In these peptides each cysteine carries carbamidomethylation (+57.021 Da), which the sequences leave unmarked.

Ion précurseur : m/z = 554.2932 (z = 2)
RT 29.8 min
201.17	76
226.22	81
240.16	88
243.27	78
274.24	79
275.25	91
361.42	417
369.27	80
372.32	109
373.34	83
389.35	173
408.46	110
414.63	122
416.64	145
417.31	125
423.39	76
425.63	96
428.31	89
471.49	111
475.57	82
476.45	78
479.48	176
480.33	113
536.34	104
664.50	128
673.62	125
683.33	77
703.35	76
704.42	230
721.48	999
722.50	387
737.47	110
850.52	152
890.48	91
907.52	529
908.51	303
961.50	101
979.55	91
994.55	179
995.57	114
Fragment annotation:
* 275.25 = y2 +KK
* 389.35 = y3 +N
* 536.34 = y4 +F
* 664.50 = y5 +Q
* 721.48 = y6 +G
* 361.42 = y6++
* 850.52 = y7 +E
* 907.52 = y8 +G
* 994.55 = y9 +S
* 201.17 = b2 +LS
* 961.50 = b9
* 372.32 = y3-NH3
* 703.35 = y6-H2O
* 704.42 = y6-NH3
* 890.48 = y8-NH3
* 240.16 = b3-H2O
* 369.27 = b4-H2O
* 722.50 = y6 M+1
* 908.51 = y8 M+1
* 995.57 = y9 M+1
Putative IDs:
1. LSGEGQFNKK [99%]
PTMs: none | Elemental formula: C48H78N14O16 | Theoretical neutral mass: 1106.5720 Da | From protein: dTDP-4-amino-4,6-dideoxygalactose transaminase (B9G79_09730, A0A1Z3N8N5) | Protein positions: 27-36 | Species: Bdellovibrio bacteriovorus | Neutral mass: 1106.572 Da | Residues the ladder does not order: none

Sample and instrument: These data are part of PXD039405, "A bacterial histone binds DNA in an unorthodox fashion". Sample details: organism: Bdellovibrio bacteriovorus; material: cells; extract: sucrose gradient top fraction (soluble cytosolic proteins); method: LTQ Orbitrap Velos, CID, 120 min stepped gradient. The digest was prepared with trypsin. Spectra were acquired by CID fragmentation. Fragments were measured at unit resolution, so match them within 0.5 m/z.